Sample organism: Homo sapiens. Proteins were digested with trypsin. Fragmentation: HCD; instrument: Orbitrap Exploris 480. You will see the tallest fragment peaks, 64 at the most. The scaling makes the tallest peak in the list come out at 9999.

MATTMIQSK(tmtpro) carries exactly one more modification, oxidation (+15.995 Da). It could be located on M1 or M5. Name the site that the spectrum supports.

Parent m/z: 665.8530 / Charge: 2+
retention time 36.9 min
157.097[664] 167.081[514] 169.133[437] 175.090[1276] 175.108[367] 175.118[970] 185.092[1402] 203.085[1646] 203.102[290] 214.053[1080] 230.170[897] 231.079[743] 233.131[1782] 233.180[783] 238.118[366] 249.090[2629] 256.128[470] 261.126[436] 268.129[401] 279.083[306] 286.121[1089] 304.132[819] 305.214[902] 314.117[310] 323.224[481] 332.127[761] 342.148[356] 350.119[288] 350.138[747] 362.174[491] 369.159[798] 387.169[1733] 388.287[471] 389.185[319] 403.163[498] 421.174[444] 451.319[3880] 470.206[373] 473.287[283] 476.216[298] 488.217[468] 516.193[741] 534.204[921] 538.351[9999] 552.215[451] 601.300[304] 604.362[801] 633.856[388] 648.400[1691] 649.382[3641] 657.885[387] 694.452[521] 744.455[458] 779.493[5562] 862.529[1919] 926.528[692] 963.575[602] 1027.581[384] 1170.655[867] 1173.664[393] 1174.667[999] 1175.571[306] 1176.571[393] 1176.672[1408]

Modification at M5 explains b2 at 203.085, b3 at 304.132 and y5 at 926.528; modification at M1 does not. site: M5 | peptide: MATTM(ox)IQSK(tmtpro).

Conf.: very strong, 99%
Peak labels:
mz,ion
175.09,a2
175.11,internal-TT-28
185.09,internal-TT-18
203.09,b2
203.10,internal-TT
231.08,internal-TM(ox)-18
233.13,internal-M(ox)I-28
249.09,internal-TM(ox)
261.13,internal-M(ox)I
286.12,b3-18
304.13,b3
305.21,tag ion
332.13,internal-TTM(ox)-18
350.14,internal-TTM(ox)
362.17,internal-TM(ox)I
387.17,b4-18
389.19,internal-M(ox)IQ
421.17,internal-ATTM(ox)
451.32,y1
476.22,internal-M(ox)IQS
488.22,b5-64
534.20,b5-18
538.35,y2
552.22,b5
601.30,b6-64
633.86,precursor-64^2
648.40,y3-18
649.38,y3-17
779.49,y4
862.53,y5-64
926.53,y5
963.58,y6-64
1027.58,y6